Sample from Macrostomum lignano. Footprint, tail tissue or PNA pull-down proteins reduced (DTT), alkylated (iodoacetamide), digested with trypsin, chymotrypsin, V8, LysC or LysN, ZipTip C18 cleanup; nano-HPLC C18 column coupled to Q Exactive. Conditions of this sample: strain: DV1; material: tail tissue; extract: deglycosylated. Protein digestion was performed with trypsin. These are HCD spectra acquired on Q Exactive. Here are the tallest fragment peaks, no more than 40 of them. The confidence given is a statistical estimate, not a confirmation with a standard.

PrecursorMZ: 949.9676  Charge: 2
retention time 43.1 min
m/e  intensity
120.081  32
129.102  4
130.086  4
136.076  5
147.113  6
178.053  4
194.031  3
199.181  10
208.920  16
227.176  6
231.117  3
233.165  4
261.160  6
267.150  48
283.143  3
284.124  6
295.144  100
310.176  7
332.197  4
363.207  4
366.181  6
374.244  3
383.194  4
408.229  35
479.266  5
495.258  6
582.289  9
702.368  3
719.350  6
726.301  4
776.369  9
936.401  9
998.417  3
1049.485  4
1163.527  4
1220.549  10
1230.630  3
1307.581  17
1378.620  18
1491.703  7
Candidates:
  FFIIASGNLC[Carbamidomethyl]GHSGGAYK 99%
PTMs: carbamidomethylation on C10
Calculated monoisotopic mass: 1897.9145 Da
Matched intensity: 84%
Bonds covered: 14 of 17
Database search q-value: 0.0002
Explained peaks:
mz,ion
295.144,b2
267.150,a2
408.229,b3
120.081,Imm-F
1378.620,y14
1307.581,y13
1220.549,y12
199.181,int II-CO
582.289,y6
936.401,y9
776.369,y8
310.176,y2
1491.703,y15
227.176,int II
719.350,y7
261.160,int FI
147.113,y1
495.258,y5
136.076,Imm-Y
233.165,int FI-CO
1049.485,y10
1163.527,y11
129.102,y1-H2O
130.086,y1-NH3
374.244,int FII